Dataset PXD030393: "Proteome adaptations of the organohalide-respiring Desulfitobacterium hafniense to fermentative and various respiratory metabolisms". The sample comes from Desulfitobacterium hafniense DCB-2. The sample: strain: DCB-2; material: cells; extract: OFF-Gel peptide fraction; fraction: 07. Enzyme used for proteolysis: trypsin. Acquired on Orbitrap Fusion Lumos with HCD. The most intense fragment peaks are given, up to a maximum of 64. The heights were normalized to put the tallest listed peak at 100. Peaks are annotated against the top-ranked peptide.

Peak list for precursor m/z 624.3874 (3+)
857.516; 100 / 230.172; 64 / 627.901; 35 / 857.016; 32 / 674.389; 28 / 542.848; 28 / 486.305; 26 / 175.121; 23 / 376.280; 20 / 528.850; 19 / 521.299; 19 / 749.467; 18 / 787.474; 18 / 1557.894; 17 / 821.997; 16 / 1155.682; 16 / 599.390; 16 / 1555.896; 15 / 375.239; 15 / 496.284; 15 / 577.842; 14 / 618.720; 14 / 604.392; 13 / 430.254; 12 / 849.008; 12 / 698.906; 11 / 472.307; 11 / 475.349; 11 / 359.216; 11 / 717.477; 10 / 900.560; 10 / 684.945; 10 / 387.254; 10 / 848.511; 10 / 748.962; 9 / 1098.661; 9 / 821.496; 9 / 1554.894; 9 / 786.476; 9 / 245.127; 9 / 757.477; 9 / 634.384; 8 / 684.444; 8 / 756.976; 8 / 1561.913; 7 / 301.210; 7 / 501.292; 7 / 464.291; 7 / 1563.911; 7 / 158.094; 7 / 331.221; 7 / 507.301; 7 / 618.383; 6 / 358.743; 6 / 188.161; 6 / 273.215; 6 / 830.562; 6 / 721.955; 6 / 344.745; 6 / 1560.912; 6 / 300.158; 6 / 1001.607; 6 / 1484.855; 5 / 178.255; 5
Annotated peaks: y1-NH3 = 158.094 | y1 = 175.121 | tag ion = 230.172 | y2-NH3 = 245.127 | int GIE = 300.158 | a1 = 331.221 | b2^2 = 358.743 | b1 = 359.216 | y3 = 375.239 | b3^2 = 387.254 | b5^2 = 486.305 | b6^2 = 542.848 | b7^2 = 599.390 | prec-H2O^3 = 618.383 | prec-NH3^3 = 618.720 | b8^2 = 627.901 | y6 = 674.389 | b9^2 = 684.444 | b9^2 isotope = 684.945 | b10^2 = 748.962 | y12^2 = 756.976 | y12^2 isotope = 757.477 | y7 = 787.474 | y8 = 900.560 | y9 = 1001.607 | y10 = 1098.661 | y11 = 1155.682
What it could be:
* [TMT6plex]-EK[TMT6plex]GPTLIGIELSR: almost certain, 99%
Formula: C78[13C]8H149N19[15N]2O24 | Theoretical neutral mass: 1870.1293 Da | Precursor error: +5.9 ppm | Protein match: L-threonine dehydratase (ilvA, B8FYH6) | Protein positions: 371-383 | Residues the ladder does not order: L11-S12